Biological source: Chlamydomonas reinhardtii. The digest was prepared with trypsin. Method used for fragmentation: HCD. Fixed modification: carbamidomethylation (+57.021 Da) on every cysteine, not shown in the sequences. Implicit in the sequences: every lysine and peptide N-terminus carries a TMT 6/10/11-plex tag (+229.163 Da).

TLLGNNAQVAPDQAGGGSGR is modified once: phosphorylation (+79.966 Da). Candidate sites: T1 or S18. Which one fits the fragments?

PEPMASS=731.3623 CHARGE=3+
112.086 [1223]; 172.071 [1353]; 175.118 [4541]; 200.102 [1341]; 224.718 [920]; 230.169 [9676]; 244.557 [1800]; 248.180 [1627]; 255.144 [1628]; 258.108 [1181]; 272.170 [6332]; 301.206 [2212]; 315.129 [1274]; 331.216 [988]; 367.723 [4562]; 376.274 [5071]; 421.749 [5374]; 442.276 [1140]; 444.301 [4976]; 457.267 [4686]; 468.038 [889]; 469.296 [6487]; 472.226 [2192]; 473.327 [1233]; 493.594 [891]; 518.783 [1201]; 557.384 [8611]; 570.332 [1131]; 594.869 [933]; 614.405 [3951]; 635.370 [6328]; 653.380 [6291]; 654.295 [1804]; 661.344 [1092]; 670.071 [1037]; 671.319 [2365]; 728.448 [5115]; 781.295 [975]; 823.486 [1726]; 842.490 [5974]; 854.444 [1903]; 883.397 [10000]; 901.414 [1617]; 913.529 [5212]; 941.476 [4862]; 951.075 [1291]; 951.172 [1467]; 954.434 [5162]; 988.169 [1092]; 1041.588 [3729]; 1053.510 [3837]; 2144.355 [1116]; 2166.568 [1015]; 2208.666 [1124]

Evidence: b3 at 557.384, b6 at 842.490 and b7 at 913.529. Fits S18. Does not fit T1. The modification is located at S18, i.e. TLLGNNAQVAPDQAGGGS(+79.97)GR.

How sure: 99%
Fragment ions:
112.086: imm. R-17
172.071: internal-GN
175.118: y1
200.102: internal-AQ
230.169: intact tag
315.129: internal-DQA
331.216: b1
444.301: b2
472.226: y6-98
557.384: b3
614.405: b4
671.319: y8-98
728.448: b5
842.490: b6
883.397: y10-98
913.529: b7
954.434: y11-98
1041.588: b8
1053.510: y12-98